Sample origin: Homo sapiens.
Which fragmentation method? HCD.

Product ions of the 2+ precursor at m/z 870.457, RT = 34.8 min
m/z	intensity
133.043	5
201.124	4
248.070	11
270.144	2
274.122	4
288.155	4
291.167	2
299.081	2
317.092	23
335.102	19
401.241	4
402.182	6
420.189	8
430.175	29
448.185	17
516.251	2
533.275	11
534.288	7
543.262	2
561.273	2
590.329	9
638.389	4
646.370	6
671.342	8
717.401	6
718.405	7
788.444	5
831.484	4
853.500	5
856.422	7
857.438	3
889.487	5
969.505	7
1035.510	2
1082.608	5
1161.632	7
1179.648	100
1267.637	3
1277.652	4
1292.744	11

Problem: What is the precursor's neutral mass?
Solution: Multiplying (m/z − 1.00728) by 2 gives a neutral mass of 1738.899 Da.

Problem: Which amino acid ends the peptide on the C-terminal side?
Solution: It is lysine (K).

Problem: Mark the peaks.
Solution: 291.167 y3 +SGK | 534.288 y6 +AAT | 671.342 y7 +H | 856.422 y9 +NA | 969.505 y10 +L | 1082.608 y11 +L | 1179.648 y12 +P | 590.329 y12++ | 1292.744 y13 +L | 248.070 b2 +C[+57.0215]S | 335.102 b3 +S | 448.185 b4 +L | 561.273 b5 +L | 1277.652 b12 | 1161.632 y12-H2O | 317.092 b3-H2O | 430.175 b4-H2O | 543.262 b5-H2O | 133.043 a1 | 420.189 a4 | 533.275 a5 | 201.124 internal SL | 270.144 internal SSL-H2O | 288.155 internal SSL | 401.241 internal SSLL | 646.370 internal PLLNAH

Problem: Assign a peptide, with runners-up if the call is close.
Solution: C[+57.0215]SSLLPLLNAHAATSGK [99%]